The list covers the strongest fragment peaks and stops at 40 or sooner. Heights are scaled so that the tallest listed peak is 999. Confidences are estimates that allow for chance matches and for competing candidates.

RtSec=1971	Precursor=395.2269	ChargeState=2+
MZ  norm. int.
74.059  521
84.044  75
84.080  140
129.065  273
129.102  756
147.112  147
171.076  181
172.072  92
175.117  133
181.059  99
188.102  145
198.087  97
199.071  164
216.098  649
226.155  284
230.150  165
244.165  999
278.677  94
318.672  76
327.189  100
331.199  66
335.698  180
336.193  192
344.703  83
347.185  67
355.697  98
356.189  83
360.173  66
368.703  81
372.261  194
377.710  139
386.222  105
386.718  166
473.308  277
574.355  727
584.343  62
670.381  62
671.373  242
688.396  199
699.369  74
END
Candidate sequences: {"TNTTKPK": "firm, 99%"}
Modified residues: none
Theoretical neutral mass: 788.4392 Da
Precursor error: +0.0 ppm
Bond coverage: 6 of 6
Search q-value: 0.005
Precursor neutral mass: 788.439 Da
Fragment assignments: a1 at 74.059, immonium K-17 at 84.080, y1-18 at 129.102, y1 at 147.112, a2 at 188.102, b2-18 at 198.087, b2-17 at 199.071, b2 at 216.098, y2-18 at 226.155, int(TK) at 230.150, y2 at 244.165, y5-18^2 at 278.677, int(TTK) at 331.199, y6-18^2 at 335.698, y6-17^2 at 336.193, y6^2 at 344.703, y3 at 372.261, prec-18^2 at 386.222, y4 at 473.308, y5 at 574.355, y6-18 at 670.381, y6-17 at 671.373, y6 at 688.396

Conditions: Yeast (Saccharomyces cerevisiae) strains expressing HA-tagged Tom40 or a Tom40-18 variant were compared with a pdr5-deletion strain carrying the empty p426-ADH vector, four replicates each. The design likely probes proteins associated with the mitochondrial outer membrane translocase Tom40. Conditions of this sample: organism: Saccharomyces cerevisiae. The protease here was trypsin. Frag. method: HCD.